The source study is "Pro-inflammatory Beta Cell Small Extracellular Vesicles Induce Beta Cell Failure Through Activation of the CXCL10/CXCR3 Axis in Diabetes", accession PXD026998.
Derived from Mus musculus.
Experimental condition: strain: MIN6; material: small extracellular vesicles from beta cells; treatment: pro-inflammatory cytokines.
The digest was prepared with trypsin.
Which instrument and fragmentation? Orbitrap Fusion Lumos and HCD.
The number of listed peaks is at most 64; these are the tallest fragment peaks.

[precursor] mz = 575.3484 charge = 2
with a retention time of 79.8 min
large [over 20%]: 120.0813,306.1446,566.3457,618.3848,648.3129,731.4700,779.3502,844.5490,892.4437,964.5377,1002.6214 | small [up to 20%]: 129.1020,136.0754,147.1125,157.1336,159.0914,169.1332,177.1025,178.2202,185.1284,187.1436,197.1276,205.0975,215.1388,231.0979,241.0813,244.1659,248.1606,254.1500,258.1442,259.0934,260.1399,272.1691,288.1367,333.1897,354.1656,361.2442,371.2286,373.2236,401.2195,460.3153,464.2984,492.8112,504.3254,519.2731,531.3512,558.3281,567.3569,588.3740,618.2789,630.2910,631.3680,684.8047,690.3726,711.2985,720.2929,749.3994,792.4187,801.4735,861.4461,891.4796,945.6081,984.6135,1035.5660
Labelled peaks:
147.1125,y(1) +K
248.1606,y(2) +T
361.2442,y(3) +I
460.3153,y(4) +V
531.3512,y(5) +A
618.3848,y(6) +S
731.4700,y(7) +L
844.5490,y(8) +L
945.6081,y(9) +T
1002.6214,y(10) +G
205.0975,b(2) +FG
306.1446,b(3) +T
690.3726,b(7)
129.1020,y(1)-H2O
464.2984,y(9)-H2O++
984.6135,y(10)-H2O
492.8112,y(10)-H2O++
288.1367,b(3)-H2O
401.2195,b(4)-H2O
177.1025,a(2)
566.3457,p-H2O++
187.1436,int. TL-CO
197.1276,int. TL-H2O
215.1388,int. TL
258.1442,int. SAV
371.2286,int. LSAV
120.0813,Imm-F
Peptide: FGTLLSAVITK
Probability correct: 99%
Mods: none | Bond coverage: 10 of 10 | Species: Mus musculus | Order taken from the database: none